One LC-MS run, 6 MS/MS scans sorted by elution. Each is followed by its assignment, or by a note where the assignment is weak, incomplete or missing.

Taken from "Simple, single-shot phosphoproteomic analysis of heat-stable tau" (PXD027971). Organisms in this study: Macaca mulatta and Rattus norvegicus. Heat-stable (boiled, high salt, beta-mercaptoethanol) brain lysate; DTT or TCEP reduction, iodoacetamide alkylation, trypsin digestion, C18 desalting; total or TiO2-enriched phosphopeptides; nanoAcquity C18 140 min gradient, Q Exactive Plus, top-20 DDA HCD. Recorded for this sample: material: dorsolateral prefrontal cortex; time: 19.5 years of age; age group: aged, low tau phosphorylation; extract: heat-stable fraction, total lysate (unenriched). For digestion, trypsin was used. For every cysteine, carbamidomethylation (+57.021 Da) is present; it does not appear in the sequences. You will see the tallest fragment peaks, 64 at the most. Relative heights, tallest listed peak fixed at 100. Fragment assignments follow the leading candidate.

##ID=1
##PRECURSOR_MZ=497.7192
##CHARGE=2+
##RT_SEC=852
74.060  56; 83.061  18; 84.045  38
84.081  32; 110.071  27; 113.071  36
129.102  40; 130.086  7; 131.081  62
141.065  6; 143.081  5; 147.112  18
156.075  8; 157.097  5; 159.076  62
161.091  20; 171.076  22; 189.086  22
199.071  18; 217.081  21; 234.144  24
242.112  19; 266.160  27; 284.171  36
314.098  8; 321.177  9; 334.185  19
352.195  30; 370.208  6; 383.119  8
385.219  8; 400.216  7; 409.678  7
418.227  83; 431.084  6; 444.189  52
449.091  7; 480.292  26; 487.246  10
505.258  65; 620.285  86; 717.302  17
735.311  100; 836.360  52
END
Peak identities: no assignments
Putative peptide: unidentified

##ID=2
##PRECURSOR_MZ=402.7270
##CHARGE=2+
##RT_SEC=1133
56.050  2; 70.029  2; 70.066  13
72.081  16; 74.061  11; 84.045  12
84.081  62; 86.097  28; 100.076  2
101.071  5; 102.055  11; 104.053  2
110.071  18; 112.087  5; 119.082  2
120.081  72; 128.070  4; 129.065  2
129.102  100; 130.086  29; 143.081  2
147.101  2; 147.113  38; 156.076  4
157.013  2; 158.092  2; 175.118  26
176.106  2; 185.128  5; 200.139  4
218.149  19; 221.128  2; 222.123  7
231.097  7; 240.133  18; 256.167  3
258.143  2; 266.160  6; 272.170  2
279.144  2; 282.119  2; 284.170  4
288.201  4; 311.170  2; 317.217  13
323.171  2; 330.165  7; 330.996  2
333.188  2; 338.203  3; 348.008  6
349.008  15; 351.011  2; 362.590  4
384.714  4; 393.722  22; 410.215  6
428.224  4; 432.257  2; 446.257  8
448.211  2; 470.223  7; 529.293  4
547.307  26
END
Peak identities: no assignments
Putative peptide: no confident match

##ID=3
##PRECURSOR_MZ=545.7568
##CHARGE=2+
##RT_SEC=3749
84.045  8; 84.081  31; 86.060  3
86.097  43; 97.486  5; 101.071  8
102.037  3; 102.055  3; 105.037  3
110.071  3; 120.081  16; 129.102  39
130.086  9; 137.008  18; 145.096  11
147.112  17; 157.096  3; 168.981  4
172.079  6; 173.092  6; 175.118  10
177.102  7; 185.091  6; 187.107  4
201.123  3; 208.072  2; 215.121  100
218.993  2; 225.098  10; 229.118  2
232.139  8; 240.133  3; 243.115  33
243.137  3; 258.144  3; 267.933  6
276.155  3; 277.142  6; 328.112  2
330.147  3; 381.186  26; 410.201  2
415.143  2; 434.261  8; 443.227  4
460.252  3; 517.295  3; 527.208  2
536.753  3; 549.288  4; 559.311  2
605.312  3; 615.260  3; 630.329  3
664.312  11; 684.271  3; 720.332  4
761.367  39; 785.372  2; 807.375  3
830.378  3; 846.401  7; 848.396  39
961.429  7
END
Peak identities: no assignments
Putative peptide: no peptide assigned

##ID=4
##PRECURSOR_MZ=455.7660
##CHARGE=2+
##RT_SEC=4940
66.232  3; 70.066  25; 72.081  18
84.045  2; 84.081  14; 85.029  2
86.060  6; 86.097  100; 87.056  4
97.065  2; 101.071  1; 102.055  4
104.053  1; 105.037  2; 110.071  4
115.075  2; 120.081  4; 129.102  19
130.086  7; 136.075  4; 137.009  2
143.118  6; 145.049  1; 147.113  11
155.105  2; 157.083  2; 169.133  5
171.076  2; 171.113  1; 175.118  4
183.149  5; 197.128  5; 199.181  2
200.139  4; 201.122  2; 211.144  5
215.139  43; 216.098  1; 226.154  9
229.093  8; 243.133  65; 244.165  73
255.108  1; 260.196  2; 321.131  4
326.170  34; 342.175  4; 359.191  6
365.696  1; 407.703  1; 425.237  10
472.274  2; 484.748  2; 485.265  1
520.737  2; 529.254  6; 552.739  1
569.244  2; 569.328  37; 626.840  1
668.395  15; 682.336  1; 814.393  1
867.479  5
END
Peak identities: no assignments
Putative peptide: no reliable match

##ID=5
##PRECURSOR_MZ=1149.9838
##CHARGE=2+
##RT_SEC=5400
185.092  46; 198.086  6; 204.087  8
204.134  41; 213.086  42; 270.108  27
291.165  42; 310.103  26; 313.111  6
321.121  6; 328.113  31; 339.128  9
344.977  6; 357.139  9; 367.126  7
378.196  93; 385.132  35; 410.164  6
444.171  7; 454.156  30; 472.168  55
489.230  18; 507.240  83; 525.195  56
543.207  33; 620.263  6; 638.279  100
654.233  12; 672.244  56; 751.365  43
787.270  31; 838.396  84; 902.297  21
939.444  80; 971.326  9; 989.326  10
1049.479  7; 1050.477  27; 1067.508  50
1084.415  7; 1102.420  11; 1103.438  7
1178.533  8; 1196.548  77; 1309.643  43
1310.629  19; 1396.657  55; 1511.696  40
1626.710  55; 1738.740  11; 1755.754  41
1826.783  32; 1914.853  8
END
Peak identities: no assignments
Putative peptide: no reliable match

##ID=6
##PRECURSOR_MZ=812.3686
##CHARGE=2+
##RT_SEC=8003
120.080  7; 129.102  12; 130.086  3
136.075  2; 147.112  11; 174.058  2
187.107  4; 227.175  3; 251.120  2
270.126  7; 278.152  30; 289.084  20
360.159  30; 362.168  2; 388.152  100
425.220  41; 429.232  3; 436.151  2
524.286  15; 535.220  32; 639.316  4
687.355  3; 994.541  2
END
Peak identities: no assignments
Putative peptide: no confident match